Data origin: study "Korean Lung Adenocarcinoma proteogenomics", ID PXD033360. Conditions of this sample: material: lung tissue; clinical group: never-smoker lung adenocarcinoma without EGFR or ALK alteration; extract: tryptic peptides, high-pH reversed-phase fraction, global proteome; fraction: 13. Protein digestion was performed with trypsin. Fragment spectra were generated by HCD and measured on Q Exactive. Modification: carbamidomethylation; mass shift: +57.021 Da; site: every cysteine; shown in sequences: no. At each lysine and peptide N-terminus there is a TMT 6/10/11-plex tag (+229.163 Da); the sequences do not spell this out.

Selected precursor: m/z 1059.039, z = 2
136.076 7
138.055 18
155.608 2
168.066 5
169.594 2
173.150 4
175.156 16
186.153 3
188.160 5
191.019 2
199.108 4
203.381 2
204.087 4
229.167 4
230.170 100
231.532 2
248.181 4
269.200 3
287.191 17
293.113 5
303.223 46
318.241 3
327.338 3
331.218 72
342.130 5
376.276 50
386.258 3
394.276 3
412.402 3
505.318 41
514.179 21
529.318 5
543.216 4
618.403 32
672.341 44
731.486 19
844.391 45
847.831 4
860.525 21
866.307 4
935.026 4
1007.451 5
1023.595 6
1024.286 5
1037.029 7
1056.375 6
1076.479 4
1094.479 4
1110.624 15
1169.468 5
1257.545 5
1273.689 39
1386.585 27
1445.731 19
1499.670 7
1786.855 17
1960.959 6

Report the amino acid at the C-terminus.
K, that is, lysine.

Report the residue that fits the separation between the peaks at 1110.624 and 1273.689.
Delta = 163.065; match: tyrosine (Y) (residue mass 163.063).

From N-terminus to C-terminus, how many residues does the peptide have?
Number of residues: 14.

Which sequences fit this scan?
TPEDGDYSYEIIEK (99%)

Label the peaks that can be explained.
136.076 = imm Y, 230.170 = tag ion, 293.113 = YE internal, 303.223 = a1, 331.218 = b1, 342.130 = PED internal, 376.276 = y1, 505.318 = y2, 514.179 = PEDGD internal, 529.318 = a3, 618.403 = y3, 672.341 = b4, 731.486 = y4, 844.391 = b6, 860.525 = y5, 1007.451 = b7, 1023.595 = y6, 1076.479 = b8-H2O, 1094.479 = b8, 1110.624 = y7, 1257.545 = b9, 1273.689 = y8, 1386.585 = b10, 1445.731 = y10, 1499.670 = b11, 1786.855 = y13

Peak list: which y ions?
y1, y2, y3, y4, y5, y6, y7, y8, y10 and y13.

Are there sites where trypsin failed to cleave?
No site was missed.

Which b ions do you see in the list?
b1, b4, b6, b7, b8, b9, b10 and b11.